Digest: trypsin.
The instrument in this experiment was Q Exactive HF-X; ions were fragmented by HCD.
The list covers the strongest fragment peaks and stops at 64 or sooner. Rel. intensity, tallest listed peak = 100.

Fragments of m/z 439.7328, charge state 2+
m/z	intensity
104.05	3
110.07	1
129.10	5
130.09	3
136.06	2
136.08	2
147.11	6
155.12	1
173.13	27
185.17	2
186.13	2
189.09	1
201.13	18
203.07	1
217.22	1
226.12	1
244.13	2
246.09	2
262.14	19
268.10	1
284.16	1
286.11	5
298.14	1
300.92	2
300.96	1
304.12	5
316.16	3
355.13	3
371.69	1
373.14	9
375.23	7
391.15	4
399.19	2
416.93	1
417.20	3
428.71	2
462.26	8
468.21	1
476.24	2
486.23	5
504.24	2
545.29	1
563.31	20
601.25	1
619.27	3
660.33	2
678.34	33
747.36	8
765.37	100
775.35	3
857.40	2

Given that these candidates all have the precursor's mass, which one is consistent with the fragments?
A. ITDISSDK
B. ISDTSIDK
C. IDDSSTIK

The answer is B, ISDTSIDK. Matches (b and y ions) = 3 for A, 10 for B and 3 for C.

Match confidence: 99%
What each peak is:
  129.10 y1-H2O
  130.09 y1-NH3
  147.11 y1
  173.13 a2
  189.09 int TS
  201.13 b2
  203.07 int SD
  244.13 y2-H2O
  262.14 y2
  286.11 int SDT-H2O
  298.14 b3-H2O
  304.12 int SDT
  316.16 b3
  375.23 y3
  391.15 int SDTS
  399.19 b4-H2O
  417.20 b4
  462.26 y4
  476.24 a5
  486.23 b5-H2O
  504.24 b5
  563.31 y5
  660.33 y6-H2O
  678.34 y6
  747.36 y7-H2O
  765.37 y7